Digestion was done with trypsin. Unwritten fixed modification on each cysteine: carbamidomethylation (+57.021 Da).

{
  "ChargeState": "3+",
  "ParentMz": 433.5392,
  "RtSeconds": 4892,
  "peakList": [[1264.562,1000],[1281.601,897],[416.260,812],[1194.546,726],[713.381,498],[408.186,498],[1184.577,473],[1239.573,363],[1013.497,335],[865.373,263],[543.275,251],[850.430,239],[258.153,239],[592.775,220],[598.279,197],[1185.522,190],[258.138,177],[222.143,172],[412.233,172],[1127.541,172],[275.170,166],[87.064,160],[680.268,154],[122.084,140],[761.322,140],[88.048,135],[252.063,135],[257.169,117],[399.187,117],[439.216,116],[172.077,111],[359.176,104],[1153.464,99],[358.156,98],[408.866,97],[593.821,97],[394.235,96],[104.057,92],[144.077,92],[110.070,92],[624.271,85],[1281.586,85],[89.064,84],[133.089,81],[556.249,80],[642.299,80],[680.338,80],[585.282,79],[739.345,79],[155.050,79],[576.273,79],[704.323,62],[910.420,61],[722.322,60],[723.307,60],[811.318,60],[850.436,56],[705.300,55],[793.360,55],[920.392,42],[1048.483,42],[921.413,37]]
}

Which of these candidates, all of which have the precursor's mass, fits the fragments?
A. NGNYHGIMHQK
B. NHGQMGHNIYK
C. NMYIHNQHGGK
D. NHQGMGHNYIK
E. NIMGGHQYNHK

(A)
Matching b and y ions: 10 for A, 2 for B, 2 for C, 2 for D and 3 for E.

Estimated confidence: almost certain
Labelled peaks: imm(H) at 110.070 | a2 at 144.077 | b2-NH3 at 155.050 | b2 at 172.077 | y2-NH3 at 258.138 | y2 at 275.170 | internal YHG at 358.156 | y3 at 412.233 | internal HGIM at 439.216 | y4 at 543.275 | y10²⁺ at 592.775 | y6 at 713.381 | y7 at 850.436 | y8 at 1013.497 | y9 at 1127.541 | y10 at 1184.577